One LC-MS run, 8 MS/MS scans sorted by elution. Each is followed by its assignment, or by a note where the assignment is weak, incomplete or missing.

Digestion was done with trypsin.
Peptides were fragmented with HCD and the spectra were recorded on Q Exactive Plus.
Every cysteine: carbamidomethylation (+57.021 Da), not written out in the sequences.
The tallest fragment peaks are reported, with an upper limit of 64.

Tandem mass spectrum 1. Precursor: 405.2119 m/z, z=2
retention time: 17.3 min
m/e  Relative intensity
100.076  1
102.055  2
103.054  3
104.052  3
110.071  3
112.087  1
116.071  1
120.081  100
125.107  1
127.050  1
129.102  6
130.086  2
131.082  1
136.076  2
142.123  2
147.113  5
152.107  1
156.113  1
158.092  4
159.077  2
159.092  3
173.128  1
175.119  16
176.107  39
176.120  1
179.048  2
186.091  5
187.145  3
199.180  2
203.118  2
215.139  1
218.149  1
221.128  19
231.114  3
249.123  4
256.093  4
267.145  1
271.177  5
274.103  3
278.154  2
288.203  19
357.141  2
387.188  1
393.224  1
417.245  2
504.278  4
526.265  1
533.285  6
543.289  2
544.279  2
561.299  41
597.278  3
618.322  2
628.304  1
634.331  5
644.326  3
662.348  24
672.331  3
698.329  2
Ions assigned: y1 175.12 | y3 417.25 | y4 504.28 | y5 561.30 | y6 662.35 | b2 249.12 | y1-17 158.09 | y5-18 543.29 | b2-18 231.11 | a2 221.13 | a3 278.15 | int TG-28 131.08 | int TG 159.08 | int GSE[Methyl]V 387.19 | R-17 immonium 112.09 | F immonium 120.08 | y1+i 176.12
Proposed sequence: FTGSE[Methyl]VR (40%); else something unlisted (60%)

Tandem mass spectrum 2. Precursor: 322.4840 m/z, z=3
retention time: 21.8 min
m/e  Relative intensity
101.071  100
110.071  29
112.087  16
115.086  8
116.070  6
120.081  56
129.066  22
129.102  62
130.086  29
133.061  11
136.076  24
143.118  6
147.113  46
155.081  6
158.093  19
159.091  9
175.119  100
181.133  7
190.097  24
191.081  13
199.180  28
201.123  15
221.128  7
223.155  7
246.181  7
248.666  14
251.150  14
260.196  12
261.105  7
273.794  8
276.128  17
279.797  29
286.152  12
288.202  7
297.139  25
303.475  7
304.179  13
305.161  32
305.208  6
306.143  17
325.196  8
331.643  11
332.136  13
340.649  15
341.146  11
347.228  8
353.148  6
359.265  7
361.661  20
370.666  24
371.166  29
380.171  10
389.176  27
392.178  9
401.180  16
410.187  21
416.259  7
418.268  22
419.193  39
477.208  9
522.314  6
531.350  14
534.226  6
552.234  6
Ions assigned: nothing assigned
Proposed sequence: none found

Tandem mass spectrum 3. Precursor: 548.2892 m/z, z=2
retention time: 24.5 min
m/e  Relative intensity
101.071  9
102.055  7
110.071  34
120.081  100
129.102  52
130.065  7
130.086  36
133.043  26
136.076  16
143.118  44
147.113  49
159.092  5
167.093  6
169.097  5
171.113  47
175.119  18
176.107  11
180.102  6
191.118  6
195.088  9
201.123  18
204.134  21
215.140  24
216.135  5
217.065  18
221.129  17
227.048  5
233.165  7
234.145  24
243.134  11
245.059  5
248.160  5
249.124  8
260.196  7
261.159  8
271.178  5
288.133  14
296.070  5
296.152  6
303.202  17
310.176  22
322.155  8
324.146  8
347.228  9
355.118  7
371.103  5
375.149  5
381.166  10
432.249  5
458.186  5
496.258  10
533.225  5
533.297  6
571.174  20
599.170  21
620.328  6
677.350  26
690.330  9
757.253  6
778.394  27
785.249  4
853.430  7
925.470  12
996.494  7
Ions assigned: nothing assigned
Proposed sequence: unidentified

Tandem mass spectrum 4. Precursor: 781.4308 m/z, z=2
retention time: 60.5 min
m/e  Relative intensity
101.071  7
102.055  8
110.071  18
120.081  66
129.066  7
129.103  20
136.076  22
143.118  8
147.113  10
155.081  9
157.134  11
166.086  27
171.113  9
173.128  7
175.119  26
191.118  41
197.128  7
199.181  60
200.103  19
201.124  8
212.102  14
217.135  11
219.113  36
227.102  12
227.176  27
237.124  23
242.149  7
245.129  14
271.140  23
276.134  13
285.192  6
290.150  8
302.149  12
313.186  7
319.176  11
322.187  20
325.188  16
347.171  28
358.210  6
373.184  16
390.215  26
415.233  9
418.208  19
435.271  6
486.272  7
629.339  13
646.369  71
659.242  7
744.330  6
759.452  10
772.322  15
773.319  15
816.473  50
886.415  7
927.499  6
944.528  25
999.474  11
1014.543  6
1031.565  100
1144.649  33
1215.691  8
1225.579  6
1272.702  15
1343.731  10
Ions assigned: y1 175.12 | y8 944.53 | y9 1031.57 | y10 1144.65 | y11 1215.69 | y12 1272.70 | y13 1343.73 | b2 219.11 | b3 290.15 | b4 347.17 | b5 418.21 | y8-17 927.50 | y9-17 1014.54 | a2 191.12 | a4 319.18 | a5 390.22 | int AGA 200.10 | int GAI 242.15 | int FAG 276.13 | int AGAI 313.19 | int LPN 325.19 | F immonium 120.08
Proposed sequence: AFAGAISK[Methyl]GLPNM[Oxidation]VR (75%); else AFAGAISK[Methyl]GLP[Oxidation]NMVR (5%); else something unlisted (20%)
The fragments leave the site open.

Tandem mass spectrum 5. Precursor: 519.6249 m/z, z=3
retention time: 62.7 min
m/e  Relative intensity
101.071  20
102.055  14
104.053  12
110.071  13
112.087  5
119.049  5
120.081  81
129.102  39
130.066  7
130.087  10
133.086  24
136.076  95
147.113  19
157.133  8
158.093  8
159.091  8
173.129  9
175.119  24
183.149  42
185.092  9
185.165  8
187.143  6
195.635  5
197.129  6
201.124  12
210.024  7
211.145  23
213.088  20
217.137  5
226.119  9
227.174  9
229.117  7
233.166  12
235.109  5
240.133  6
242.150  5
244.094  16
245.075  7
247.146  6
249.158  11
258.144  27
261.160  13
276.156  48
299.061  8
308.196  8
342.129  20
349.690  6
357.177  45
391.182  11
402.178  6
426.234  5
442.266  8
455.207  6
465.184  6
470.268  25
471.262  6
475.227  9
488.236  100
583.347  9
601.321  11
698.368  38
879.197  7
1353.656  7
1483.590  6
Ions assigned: nothing assigned
Proposed sequence: none found

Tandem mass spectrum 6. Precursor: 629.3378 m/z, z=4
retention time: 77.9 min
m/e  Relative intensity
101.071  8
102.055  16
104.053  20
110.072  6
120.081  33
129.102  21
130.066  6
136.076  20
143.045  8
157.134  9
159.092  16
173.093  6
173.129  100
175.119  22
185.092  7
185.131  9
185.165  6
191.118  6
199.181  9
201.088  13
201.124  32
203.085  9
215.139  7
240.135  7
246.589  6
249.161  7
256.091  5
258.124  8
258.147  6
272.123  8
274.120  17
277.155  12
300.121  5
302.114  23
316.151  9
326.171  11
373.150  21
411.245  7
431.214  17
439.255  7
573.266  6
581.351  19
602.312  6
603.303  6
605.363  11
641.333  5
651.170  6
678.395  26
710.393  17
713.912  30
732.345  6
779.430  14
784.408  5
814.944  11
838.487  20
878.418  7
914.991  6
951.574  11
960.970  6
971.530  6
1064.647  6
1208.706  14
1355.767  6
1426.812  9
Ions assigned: nothing assigned
Proposed sequence: no confident match

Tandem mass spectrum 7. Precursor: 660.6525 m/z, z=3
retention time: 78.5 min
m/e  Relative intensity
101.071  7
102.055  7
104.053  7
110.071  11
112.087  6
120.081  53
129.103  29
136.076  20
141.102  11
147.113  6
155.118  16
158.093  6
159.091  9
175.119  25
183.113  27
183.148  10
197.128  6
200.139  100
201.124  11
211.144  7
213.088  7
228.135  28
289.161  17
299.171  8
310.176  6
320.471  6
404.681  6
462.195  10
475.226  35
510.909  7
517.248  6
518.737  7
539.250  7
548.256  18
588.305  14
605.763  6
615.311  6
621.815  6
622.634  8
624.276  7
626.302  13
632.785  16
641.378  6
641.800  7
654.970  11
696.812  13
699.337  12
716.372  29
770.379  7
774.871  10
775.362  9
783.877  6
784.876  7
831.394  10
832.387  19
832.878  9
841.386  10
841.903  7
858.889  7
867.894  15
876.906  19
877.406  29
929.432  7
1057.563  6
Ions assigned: y1 175.12 | y3 289.16 | y5 475.23 | y6 588.31 | y7 716.37 | y8 831.39 | y10 1057.56 | y14^2 783.88 | y15^2 841.39 | y16^2 876.91 | y17^3 622.63 | b2 228.14 | b3 299.17 | b8^2 462.20 | b9^2 518.74 | b11^2 632.79 | b12^2 696.81 | y1-17 158.09 | y7-17 699.34 | y14-18^2 774.87 | y14-17^2 775.36 | y15-18^2 832.39 | y15-17^2 832.88 | y16-18^2 867.89 | b11-17^2 624.28 | a2 200.14 | prec-17^3 654.97 | Q immonium 101.07 | E immonium 102.06 | R-17 immonium 112.09 | y16^2+i 877.41
Proposed sequence: NLADEVKDLLDQIGEGGR plus a calcium ion in place of two protons (+37.947 Da), site not determined (90%)

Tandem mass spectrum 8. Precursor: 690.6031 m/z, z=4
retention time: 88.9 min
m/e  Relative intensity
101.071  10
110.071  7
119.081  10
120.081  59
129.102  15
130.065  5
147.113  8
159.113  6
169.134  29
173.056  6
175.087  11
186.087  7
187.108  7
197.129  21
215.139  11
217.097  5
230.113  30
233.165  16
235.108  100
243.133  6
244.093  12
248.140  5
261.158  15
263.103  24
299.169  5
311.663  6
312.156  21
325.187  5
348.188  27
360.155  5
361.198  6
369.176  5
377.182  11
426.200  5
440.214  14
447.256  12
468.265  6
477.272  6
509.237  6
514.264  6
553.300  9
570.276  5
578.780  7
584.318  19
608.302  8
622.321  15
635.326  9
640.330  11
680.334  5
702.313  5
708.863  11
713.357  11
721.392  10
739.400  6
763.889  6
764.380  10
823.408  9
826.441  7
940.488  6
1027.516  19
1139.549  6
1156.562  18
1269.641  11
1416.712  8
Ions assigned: y1 147.11 | y2 261.16 | y3 348.19 | y4 447.26 | y5 584.32 | y6 713.36 | y7 826.44 | y8 940.49 | y9 1027.52 | y9^2 514.26 | y10 1156.56 | y10^2 578.78 | y11 1269.64 | y11^2 635.33 | y12 1416.71 | y12^2 708.86 | y1-18 129.10 | y10-17^2 570.28 | y13-18^2 763.89 | y13-17^2 764.38 | int DGA 244.09 | int LGQ 299.17 | int PVD 312.16 | int PVDG 369.18 | int PVDGA 440.21 | int PVDGAL 553.30 | Q immonium 101.07 | H immonium 110.07 | F immonium 120.08
Proposed sequence: EFPVDGALN[Deamidated]VLGQFLESNLEHVSNK via the M+2 peak (70%); else EFPVDGALNVLGQ[Deamidated]FLESNLEHVSNK via the M+2 peak (10%); else EFPVDGALNVLGQFLESNLEHVSNK via the M+3 peak (10%)
A deamidated peptide is hard to tell from a heavier isotope of the unmodified one.